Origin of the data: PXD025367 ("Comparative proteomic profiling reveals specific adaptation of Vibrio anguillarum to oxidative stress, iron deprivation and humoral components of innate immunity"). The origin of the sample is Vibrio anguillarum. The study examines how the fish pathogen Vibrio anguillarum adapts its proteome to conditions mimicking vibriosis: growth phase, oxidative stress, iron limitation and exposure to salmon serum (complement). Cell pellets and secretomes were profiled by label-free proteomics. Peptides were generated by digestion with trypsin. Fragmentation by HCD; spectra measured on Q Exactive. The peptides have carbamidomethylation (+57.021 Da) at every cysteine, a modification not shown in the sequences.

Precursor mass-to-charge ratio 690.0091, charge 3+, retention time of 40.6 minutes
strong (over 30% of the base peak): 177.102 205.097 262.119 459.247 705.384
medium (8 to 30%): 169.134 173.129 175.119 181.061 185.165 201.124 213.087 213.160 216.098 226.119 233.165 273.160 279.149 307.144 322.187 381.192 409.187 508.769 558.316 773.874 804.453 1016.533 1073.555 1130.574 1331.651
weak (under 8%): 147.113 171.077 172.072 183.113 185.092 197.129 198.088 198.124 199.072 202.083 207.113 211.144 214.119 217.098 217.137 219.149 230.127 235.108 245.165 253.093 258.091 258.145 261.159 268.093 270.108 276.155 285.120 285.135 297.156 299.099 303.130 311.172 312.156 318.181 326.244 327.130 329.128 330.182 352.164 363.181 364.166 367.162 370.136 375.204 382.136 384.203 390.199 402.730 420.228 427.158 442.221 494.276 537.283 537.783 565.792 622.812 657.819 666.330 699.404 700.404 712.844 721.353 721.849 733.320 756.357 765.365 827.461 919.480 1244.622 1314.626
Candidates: {"GFGFISQSNGGPDVFVHFR": "99%"}
Elemental formula: C96H134N26O26 | Theoretical neutral mass: 2066.9963 Da | Precursor mass error: +4.5 ppm | Explained intensity: 75% | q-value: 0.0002 | From protein: Cold-shock protein (DYL72_00450, A0A191W407) | Protein's organism: Vibrio anguillarum | Stretches of unproven order: G1-F2, S6-Q7
Identified fragments: 172.072 -> internal NG; 173.129 -> internal IS-CO; 175.119 -> y1; 177.102 -> a2; 183.113 -> internal IS-H2O; 185.092 -> internal PD-CO; 198.088 -> internal SQ-H2O; 201.124 -> internal IS; 202.083 -> internal SN; 205.097 -> b2; 213.087 -> internal PD; 216.098 -> internal SQ; 230.127 -> y3(2+); 233.165 -> internal FI-CO; 261.159 -> internal FI; 262.119 -> b3; 270.108 -> internal GPD; 285.120 -> internal SQS-H2O; 285.135 -> internal HF; 303.130 -> internal SQS; 312.156 -> internal PDV; 318.181 -> internal GFI; 322.187 -> y2; 327.130 -> internal GGPD; 352.164 -> internal FGF; 381.192 -> a4; 384.203 -> internal FVH; 402.730 -> y6(2+); 409.187 -> b4; 442.221 -> y3-NH3; 459.247 -> y3; 508.769 -> y8(2+); 537.283 -> y9(2+); 537.783 -> y9(2+) M+1; 558.316 -> y4; 565.792 -> y10(2+); 622.812 -> y11(2+); 657.819 -> y12-NH3(2+); 666.330 -> y12(2+); 705.384 -> y5; 721.353 -> y13-H2O(2+); 721.849 -> y13-NH3(2+); 765.365 -> y14-NH3(2+); 773.874 -> y14(2+); 804.453 -> y6; 919.480 -> y7; 1016.533 -> y8; 1073.555 -> y9; 1130.574 -> y10; 1244.622 -> y11; 1314.626 -> y12-NH3; 1331.651 -> y12